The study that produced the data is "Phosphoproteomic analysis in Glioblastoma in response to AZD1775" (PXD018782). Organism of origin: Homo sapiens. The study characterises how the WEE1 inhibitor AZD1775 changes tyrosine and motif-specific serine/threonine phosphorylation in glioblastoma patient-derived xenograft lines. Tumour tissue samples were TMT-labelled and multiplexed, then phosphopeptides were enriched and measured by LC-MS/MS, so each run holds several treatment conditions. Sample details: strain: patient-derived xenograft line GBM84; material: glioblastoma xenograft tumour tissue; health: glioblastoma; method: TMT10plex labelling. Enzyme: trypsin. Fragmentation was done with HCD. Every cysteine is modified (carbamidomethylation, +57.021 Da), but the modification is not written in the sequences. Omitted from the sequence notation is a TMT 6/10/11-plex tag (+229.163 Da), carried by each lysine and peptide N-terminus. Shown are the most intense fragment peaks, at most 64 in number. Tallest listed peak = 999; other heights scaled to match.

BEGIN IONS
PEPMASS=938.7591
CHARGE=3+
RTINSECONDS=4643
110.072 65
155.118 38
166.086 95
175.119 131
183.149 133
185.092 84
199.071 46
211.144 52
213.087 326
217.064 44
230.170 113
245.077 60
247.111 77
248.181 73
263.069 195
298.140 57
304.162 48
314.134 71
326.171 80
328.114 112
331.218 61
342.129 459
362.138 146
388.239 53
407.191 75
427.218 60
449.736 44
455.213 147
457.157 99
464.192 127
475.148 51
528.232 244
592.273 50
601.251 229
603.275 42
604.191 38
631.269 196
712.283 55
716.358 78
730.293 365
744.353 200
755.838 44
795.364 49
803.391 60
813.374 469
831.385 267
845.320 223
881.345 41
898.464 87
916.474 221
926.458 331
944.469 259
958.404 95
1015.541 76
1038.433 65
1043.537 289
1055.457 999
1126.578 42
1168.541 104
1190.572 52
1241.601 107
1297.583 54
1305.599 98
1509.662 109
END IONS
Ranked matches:
1. TGY[+79.9663]LSIVM[+15.9949]DPDELPLDEHCER 99%
Calculated mass: 2813.2492 Da
Mass error: +2.2 ppm
Explained intensity: 90%
Cleavages seen: 19 of 20
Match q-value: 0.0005
From protein: Vascular endothelial growth factor receptor 2 (KDR, P35968)
Protein positions: 799-819
Organism: Homo sapiens
Measured neutral mass: 2813.255 Da
Order not shown by the fragments: P10-D11
Assigned peaks:
1055.457: y8
813.374: b5-H2O
342.129: int. PDE
730.293: y5
926.458: b6-H2O
213.087: int. DP
1043.537: b7
831.385: b5
944.469: b6
528.232: y8^2+
601.251: y4
845.320: y6
916.474: a6
744.353: b4
631.269: b3
263.069: int. M[+15.9949]D
455.213: int. PDEL
362.138: int. VM[+15.9949]D
183.149: int. LP-CO
175.119: y1
464.192: y3
230.170: cleaved tag
328.114: int. DPD
1509.662: y12
1241.601: b9-CH4SO
1168.541: y9
457.157: int. DPDE
1305.599: b9
958.404: y7
185.092: int. DP-CO
326.171: int. PLD
716.358: a4
247.111: int. VM[+15.9949]
1015.541: a7
1038.433: y8-NH3
110.072: immonium H
331.218: b1
245.077: int. DE
803.391: a5
712.283: y5-H2O
1297.583: y10
388.239: b2
1190.572: b8
211.144: int. LP
475.148: int. M[+15.9949]DPD
592.273: int. PLDEH
304.162: y2
603.275: a3
1126.578: b8-CH4SO